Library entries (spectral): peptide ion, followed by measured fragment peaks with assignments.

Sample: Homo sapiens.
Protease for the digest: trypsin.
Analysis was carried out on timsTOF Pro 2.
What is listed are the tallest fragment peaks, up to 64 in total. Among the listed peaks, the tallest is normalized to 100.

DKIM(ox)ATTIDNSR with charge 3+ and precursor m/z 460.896
• peak 292.681 / 5
• peak 315.145 / 5
• peak 357.202 / 12
• peak 376.193 / 27 [y3]
• peak 380.246 / 8
• peak 416.197 / 6
• peak 433.222 / 5
• peak 440.242 / 4
• peak 440.915 / 5
• peak 446.201 / 7
• peak 457.280 / 5
• peak 462.713 / 9
• peak 470.244 / 5
• peak 474.200 / 6 [y4-NH3]
• peak 479.763 / 8
• peak 488.237 / 7
• peak 491.218 / 100 [y4]
• peak 500.272 / 5
• peak 501.215 / 11
• peak 504.245 / 17 [b4]
• peak 505.256 / 8
• peak 523.286 / 5
• peak 529.275 / 4
• peak 531.255 / 5
• peak 560.276 / 5 [b10^2]
• peak 567.308 / 5
• peak 573.267 / 10
• peak 575.286 / 15 [b5]
• peak 587.287 / 17 [y5-NH3]
• peak 594.315 / 8
• peak 604.303 / 67 [y5]
• peak 620.279 / 4
• peak 629.337 / 6
• peak 631.366 / 7
• peak 640.274 / 5
• peak 651.366 / 5
• peak 658.338 / 29
• peak 669.332 / 7
• peak 676.326 / 7 [b6]
• peak 684.412 / 5
• peak 686.345 / 35
• peak 688.337 / 10 [y6-NH3]
• peak 695.370 / 8
• peak 705.347 / 65 [y6]
• peak 710.329 / 9
• peak 713.378 / 8 [b7-CH4SO]
• peak 728.379 / 7
• peak 741.353 / 5
• peak 759.367 / 25 [b7-H2O]
• peak 774.434 / 4
• peak 777.376 / 26 [b7]
• peak 799.426 / 5
• peak 806.402 / 8 [y7]
• peak 845.457 / 6
• peak 846.462 / 15
• peak 915.358 / 5
• peak 955.490 / 11
• peak 1049.584 / 8
• peak 1089.516 / 10
• peak 1158.630 / 17
• peak 1177.584 / 13
• peak 1215.589 / 6
• peak 1248.597 / 8
• peak 1433.721 / 8
Reliability: 0.99

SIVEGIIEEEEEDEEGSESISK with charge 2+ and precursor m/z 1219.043
• peak 296.146 / 1
• peak 300.189 / 1 [b3]
• peak 399.226 / 1
• peak 413.156 / 1
• peak 434.261 / 2 [y4]
• peak 466.304 / 1
• peak 563.304 / 1 [y5]
• peak 599.335 / 8 [b6]
• peak 605.354 / 2
• peak 697.661 / 1
• peak 705.408 / 1
• peak 707.356 / 6 [y7]
• peak 708.370 / 2
• peak 712.413 / 3 [b7]
• peak 759.377 / 1
• peak 803.421 / 1
• peak 836.401 / 4 [y8]
• peak 841.460 / 5 [b8]
• peak 952.485 / 1 [b9-H2O]
• peak 957.300 / 1
• peak 965.435 / 3 [y9]
• peak 970.504 / 3 [b9]
• peak 977.973 / 2
• peak 1007.473 / 1
• peak 1018.502 / 1
• peak 1036.377 / 2
• peak 1043.944 / 1
• peak 1048.131 / 1
• peak 1051.967 / 1
• peak 1069.454 / 1 [y19^2]
• peak 1075.411 / 1
• peak 1080.456 / 1 [y10]
• peak 1088.991 / 2
• peak 1101.975 / 1
• peak 1155.067 / 1
• peak 1156.018 / 1
• peak 1181.468 / 1
• peak 1199.510 / 2
• peak 1202.554 / 1
• peak 1220.799 / 2
• peak 1221.982 / 4
• peak 1230.611 / 4
• peak 1338.523 / 4 [y12]
• peak 1465.930 / 1
• peak 1885.947 / 2
• peak 1905.976 / 9
• peak 2139.043 / 2
• peak 2416.113 / 2
• peak 2419.111 / 7
• peak 2420.599 / 2
• peak 2436.079 / 13
• peak 2437.082 / 100 [parent]
Reliability: 0.99